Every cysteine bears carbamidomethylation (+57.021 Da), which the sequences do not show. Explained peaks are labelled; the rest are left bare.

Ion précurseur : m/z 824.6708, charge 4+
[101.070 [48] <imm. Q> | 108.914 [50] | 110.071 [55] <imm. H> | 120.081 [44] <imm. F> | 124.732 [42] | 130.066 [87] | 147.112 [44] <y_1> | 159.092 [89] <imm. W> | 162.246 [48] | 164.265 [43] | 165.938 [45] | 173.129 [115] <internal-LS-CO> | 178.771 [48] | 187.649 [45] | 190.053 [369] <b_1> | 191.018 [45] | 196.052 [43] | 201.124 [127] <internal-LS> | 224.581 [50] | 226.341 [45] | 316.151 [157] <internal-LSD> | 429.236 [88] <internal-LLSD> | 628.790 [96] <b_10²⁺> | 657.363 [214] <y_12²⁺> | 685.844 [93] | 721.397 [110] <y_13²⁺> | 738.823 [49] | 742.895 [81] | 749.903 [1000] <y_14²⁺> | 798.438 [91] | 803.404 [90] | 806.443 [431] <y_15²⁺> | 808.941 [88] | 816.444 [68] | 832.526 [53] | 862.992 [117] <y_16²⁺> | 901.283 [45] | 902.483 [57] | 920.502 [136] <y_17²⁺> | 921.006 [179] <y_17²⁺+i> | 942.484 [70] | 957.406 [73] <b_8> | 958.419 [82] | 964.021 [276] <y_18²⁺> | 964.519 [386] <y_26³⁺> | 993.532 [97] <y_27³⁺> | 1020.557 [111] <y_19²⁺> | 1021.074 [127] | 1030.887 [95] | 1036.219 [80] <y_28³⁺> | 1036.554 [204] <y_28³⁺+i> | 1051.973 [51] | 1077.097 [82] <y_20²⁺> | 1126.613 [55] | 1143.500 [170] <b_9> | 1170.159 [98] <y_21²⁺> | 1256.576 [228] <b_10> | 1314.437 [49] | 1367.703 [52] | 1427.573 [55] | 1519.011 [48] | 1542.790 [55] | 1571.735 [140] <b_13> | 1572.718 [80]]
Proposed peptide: [Acetyl]-M[Oxidation]QSTSNHLWLLSDILGQGATANVFRGRHK - near certain, 99%
Modified residues: acetylation on the N-terminus and oxidation on M1
Theoretical neutral mass: 3294.6680 Da
Intensity explained: 72%
From protein: Serine/threonine-protein kinase TBK1 (TBK1, Q9UHD2)
Organism: Homo sapiens
Precursor neutral mass: 3294.654 Da
Residues whose order the peaks leave open: T4-L8, G18-H28

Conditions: This one is from Homo sapiens. Protease used: trypsin. Precursor fragmentation: HCD.